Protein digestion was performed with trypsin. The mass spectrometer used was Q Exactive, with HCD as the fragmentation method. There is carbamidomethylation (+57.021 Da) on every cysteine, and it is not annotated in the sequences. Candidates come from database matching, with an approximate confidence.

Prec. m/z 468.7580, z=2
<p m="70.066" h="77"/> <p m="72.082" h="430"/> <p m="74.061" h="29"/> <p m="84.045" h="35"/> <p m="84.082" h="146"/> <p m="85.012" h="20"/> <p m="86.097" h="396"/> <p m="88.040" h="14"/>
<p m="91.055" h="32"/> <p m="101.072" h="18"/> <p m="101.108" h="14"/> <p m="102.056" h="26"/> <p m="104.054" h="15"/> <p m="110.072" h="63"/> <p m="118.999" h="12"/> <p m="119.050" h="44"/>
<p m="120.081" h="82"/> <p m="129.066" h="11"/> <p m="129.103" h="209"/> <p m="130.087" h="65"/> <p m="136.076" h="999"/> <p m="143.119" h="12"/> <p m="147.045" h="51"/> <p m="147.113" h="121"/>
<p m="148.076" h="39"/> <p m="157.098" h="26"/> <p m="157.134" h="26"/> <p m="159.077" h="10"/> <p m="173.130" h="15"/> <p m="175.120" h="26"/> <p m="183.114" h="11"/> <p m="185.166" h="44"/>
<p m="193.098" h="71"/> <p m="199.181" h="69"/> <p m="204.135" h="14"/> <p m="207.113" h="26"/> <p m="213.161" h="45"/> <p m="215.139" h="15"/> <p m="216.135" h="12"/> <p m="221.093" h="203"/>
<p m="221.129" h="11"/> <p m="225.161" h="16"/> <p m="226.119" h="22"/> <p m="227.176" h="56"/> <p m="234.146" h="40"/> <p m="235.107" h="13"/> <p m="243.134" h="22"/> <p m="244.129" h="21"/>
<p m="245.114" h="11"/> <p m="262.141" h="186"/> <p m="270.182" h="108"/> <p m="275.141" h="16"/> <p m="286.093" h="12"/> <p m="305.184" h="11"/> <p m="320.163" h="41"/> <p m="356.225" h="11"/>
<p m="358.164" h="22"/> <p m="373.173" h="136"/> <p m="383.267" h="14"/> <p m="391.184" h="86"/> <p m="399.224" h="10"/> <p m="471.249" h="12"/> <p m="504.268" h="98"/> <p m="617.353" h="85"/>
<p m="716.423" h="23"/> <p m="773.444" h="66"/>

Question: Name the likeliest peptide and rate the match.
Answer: YGVLIEDK (near certain, 99%)

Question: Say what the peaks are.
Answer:
ion	m/z
Imm-V	72.082
Imm-E-H2O	84.045
Imm-K-NH3	84.082
Imm-L/I	86.097
Imm-D	88.040
Imm-K	101.108
Imm-E	102.056
y1-H2O	129.103
y1-NH3	130.087
Imm-Y	136.076
y1	147.113
int GV	157.098
int VL-CO	185.166
a2	193.098
int LI-CO	199.181
int VL	213.161
int IE-CO	215.139
b2	221.093
int LI	227.176
int IE	243.134
y2-H2O	244.129
y2-NH3	245.114
y2	262.141
int GVL	270.182
b3	320.163
int IED	358.164
y3-H2O	373.173
int GVLI	383.267
y3	391.184
int LIED	471.249
y4	504.268
y5	617.353
y6	716.423
y7	773.444

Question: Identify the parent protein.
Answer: Alkyl hydroperoxide reductase C (kustc0541, Q1PVM6, Kuenenia stuttgartiensis), residues 110 to 117; number of other genes with the same peptide: 2.